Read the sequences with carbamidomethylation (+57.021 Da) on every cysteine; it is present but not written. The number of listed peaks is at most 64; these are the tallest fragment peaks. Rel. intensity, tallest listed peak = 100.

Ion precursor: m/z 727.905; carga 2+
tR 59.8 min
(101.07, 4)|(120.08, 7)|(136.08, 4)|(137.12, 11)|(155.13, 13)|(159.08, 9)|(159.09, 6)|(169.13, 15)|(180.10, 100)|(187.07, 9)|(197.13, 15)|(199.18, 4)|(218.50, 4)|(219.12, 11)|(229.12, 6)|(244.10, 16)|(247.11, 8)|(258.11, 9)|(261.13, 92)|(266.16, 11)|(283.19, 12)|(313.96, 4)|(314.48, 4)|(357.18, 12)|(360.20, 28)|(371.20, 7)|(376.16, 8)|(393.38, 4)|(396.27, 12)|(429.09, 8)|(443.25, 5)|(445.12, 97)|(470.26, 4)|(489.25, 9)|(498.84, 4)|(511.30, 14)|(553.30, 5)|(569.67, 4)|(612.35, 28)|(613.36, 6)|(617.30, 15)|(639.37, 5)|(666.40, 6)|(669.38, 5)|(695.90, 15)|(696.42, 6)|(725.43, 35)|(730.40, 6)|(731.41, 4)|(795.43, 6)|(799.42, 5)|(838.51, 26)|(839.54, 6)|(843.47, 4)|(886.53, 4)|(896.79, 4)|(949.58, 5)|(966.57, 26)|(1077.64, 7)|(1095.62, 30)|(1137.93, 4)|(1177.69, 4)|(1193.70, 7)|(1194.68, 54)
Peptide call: LM(ox)VEQILTDLQK(+8)
Certainty: 0.99
Mods: oxidation on M2 and a heavy SILAC label on K12; Elemental formula: C57[13C]6H111N13[15N]2O21S; Bonds covered: 10 of 11; Species: Escherichia coli; Measured neutral mass: 1453.795 Da; Stretches of unproven order: L1-M2
Annotation:
261.13	b2+
1194.68	y10+
725.43	y6+
1095.62	y9+
360.20	b3+
612.35	y5+
838.51	y7+
966.57	y8+
695.90	p-CH4SO++
197.13	b2-CH4SO+
617.30	b5+
511.30	y4+
155.13	y1+
357.18	internal-VEQ
396.27	y3+
283.19	y2+
219.12	internal-M(ox)V-CO
137.12	y1-H2O+
266.16	y2-NH3+
258.11	internal-EQ
247.11	internal-M(ox)V
376.16	internal-M(ox)VE
371.20	internal-EQI
229.12	internal-VE
443.25	internal-ILTD
843.47	b7+
470.26	internal-VEQI
101.07	immonium Q

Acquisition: Sample from Escherichia coli. Digestion enzyme: trypsin. Mass spectrometer LTQ Orbitrap Elite, fragmentation HCD.